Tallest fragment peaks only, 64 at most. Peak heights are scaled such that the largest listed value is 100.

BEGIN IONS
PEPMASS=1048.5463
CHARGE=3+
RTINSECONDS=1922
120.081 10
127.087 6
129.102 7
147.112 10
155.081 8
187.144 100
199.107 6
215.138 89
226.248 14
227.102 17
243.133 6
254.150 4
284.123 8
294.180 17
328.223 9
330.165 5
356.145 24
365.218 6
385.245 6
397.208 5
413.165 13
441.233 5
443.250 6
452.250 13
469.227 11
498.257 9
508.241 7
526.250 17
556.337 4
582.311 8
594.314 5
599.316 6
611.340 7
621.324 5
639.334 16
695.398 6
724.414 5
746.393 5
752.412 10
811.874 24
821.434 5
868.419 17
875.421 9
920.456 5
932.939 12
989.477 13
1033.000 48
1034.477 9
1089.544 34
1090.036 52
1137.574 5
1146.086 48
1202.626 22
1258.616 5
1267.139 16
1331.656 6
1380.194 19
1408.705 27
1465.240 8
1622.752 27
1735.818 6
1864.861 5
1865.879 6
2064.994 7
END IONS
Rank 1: TLLGPEEILLSIEIPYSREDEFFSAFK
Chance of being right: 0.99
Chemical formula: C147H223N31O45 | Calculated monoisotopic mass: 3142.6114 Da | Share of listed intensity explained: 87% | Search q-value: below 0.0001 | Measured neutral mass: 3142.617 Da
Fragment matches: 120.08 is imm(F), 127.09 is internal-GP-CO, 129.10 is y1-H2O+, 147.11 is y1+, 155.08 is internal-GP, 187.14 is a2+, 199.11 is internal-PE-CO, 215.14 is b2+, 227.10 is internal-PE, 243.13 is internal-EI, 284.12 is internal-GPE, 294.18 is y2+, 328.22 is b3+, 330.17 is internal-SIE, 356.15 is internal-PEE, 365.22 is y3+, 385.25 is b4+, 397.21 is internal-LGPE, 413.17 is internal-GPEE, 443.25 is internal-LSIE, 452.25 is y4+, 469.23 is internal-PEEI, 582.31 is internal-PEEIL, 599.32 is y5+, 611.34 is b6+, 695.40 is internal-PEEILL, 746.39 is y6+, 811.87 is y13++, 868.42 is y14++, 875.42 is y7+, 932.94 is y15++, 989.48 is y16++, 1033.00 is y17++, 1089.54 is y18++, 1090.04 is y18++ isotope, 1137.57 is y19-NH3++, 1146.09 is y19++, 1202.63 is y20++, 1258.62 is y21-NH3++, 1267.14 is y21++, 1331.66 is y22++, 1380.19 is y23++, 1408.71 is y24++, 1465.24 is y25++, 1622.75 is y13+, 1735.82 is y14+, 1864.86 is y15+, 1865.88 is y15+ isotope, 2064.99 is y17+

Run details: The digest was prepared with trypsin. Run on Orbitrap Exploris 480.